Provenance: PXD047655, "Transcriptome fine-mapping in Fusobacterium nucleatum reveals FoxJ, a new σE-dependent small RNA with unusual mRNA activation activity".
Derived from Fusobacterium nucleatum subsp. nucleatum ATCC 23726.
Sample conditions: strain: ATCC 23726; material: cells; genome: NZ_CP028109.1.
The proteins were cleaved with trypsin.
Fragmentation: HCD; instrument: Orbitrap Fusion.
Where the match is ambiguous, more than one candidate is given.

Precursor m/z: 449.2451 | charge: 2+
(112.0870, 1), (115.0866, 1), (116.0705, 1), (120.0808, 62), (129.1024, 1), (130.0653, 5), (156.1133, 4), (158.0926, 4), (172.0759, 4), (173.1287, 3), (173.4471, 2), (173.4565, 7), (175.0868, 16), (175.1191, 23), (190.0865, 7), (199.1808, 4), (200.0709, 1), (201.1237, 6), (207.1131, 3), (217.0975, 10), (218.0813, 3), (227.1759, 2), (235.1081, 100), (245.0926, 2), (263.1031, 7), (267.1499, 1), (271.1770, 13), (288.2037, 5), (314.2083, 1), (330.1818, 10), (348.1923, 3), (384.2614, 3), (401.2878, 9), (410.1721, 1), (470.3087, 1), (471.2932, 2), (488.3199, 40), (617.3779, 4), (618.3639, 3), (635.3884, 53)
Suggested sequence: DFFSLIR (70%); alternatively DFFSLLR (25%)
Observed mass: 896.476 Da
Annotated peaks, assuming the first: 175.1191 = y1+ | 288.2037 = y2+ | 401.2878 = y3+ | 488.3199 = y4+ | 635.3884 = y5+ | 263.1031 = b2+ | 410.1721 = b3+ | 158.0926 = y1-NH3+ | 271.1770 = y2-NH3+ | 384.2614 = y3-NH3+ | 470.3087 = y4-H2O+ | 471.2932 = y4-NH3+ | 617.3779 = y5-H2O+ | 618.3639 = y5-NH3+ | 245.0926 = b2-H2O+ | 235.1081 = a2+ | 173.1287 = int(SL-CO) | 199.1808 = int(LI-CO) | 201.1237 = int(SL) | 227.1759 = int(LI) | 314.2083 = int(SLI) | 330.1818 = int(FSL-H2O) | 348.1923 = int(FSL) | 112.0870 = imm. R-NH3 | 120.0808 = imm. F